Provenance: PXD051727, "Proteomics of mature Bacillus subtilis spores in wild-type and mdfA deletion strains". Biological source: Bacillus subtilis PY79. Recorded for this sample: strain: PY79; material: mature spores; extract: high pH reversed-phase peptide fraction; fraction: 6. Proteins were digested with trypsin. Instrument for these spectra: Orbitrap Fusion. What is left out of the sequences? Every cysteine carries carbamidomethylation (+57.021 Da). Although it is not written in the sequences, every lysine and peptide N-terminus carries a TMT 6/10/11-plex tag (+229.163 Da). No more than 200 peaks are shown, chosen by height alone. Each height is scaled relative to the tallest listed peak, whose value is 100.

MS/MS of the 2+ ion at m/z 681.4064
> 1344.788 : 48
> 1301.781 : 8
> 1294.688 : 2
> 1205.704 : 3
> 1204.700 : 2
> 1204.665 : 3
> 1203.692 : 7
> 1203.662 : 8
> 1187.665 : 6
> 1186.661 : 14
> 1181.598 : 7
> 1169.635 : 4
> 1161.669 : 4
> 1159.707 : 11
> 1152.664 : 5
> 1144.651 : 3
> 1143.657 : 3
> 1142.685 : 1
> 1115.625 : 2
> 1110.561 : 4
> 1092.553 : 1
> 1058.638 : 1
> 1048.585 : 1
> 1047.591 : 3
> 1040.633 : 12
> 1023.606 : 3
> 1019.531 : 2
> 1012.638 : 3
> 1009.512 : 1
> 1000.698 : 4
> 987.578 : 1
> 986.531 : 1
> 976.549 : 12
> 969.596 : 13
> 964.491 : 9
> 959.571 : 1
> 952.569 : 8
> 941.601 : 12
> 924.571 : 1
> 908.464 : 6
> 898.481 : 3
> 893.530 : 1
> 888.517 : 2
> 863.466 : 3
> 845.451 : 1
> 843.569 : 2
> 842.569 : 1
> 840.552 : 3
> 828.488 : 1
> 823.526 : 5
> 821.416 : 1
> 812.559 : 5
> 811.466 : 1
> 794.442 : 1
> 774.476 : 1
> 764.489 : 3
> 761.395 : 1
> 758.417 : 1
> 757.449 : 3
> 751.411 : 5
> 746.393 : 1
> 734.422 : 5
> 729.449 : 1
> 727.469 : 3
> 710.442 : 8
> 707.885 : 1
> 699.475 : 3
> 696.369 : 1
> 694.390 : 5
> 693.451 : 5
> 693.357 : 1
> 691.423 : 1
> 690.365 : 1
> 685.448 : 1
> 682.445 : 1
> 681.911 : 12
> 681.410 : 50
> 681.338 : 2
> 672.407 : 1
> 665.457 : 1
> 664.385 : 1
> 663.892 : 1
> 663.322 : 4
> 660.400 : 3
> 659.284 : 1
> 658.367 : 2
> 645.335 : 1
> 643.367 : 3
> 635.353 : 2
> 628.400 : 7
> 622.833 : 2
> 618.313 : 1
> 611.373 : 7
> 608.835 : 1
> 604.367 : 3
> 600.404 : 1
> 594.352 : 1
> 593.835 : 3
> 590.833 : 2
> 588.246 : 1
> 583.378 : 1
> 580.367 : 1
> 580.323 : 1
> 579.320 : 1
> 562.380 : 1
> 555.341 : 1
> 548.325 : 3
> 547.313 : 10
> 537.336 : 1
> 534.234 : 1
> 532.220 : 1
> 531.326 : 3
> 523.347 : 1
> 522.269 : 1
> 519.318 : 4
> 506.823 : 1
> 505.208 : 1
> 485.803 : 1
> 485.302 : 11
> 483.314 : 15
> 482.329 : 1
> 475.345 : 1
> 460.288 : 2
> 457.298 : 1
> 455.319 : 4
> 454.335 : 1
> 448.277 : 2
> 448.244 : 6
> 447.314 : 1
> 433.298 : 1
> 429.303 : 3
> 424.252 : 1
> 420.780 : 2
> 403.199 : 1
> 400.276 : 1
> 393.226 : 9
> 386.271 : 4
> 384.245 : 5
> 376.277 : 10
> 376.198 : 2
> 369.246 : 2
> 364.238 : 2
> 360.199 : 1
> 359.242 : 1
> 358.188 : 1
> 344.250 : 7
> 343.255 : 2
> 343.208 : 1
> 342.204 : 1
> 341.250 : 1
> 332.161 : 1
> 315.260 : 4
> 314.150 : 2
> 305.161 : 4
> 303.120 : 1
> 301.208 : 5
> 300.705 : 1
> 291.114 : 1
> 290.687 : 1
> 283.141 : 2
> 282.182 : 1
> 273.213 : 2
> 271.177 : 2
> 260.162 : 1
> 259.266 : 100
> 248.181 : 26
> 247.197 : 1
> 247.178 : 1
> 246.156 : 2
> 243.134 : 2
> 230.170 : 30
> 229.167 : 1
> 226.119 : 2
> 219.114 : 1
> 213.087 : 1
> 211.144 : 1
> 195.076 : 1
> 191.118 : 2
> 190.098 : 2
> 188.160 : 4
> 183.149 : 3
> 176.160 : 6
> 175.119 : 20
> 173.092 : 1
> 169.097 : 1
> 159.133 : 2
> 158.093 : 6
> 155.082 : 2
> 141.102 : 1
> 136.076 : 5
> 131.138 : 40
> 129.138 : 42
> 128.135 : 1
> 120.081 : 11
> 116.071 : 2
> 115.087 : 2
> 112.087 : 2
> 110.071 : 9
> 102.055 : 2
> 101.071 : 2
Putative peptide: RLEVLEAFR [secure]
Precursor error: -3.5 ppm | Cleavages seen: 8 of 8 | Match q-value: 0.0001 | Precursor neutral mass: 1360.798 Da | Stretches of unproven order: none
Interpreted peaks:
m/z 102.06: immonium E
m/z 112.09: immonium R-NH3
m/z 120.08: immonium F
m/z 128.14: reporter
m/z 129.14: reporter
m/z 131.14: reporter
m/z 158.09: y1-NH3
m/z 175.12: y1
m/z 230.17: intact tag
m/z 305.16: y2-NH3
m/z 342.20: internal-LEV
m/z 364.24: b4++
m/z 376.20: y3-NH3
m/z 386.27: b1
m/z 393.23: y3
m/z 420.78: b5++
m/z 482.33: b2-NH3
m/z 485.30: b6++
m/z 485.80: b6++ M+1
m/z 522.27: y4
m/z 594.35: b8++
m/z 600.40: a3
m/z 611.37: b3-NH3
m/z 628.40: b3
m/z 635.35: y5
m/z 672.41: parent-H2O++
m/z 681.41: parent++
m/z 681.91: parent++ M+1
m/z 699.48: a4
m/z 710.44: b4-NH3
m/z 727.47: b4
m/z 734.42: y6
m/z 812.56: a5
m/z 823.53: b5-NH3
m/z 840.55: b5
m/z 845.45: y7-H2O
m/z 863.47: y7
m/z 941.60: a6
m/z 952.57: b6-NH3
m/z 969.60: b6
m/z 976.55: y8
m/z 1012.64: a7
m/z 1023.61: b7-NH3
m/z 1040.63: b7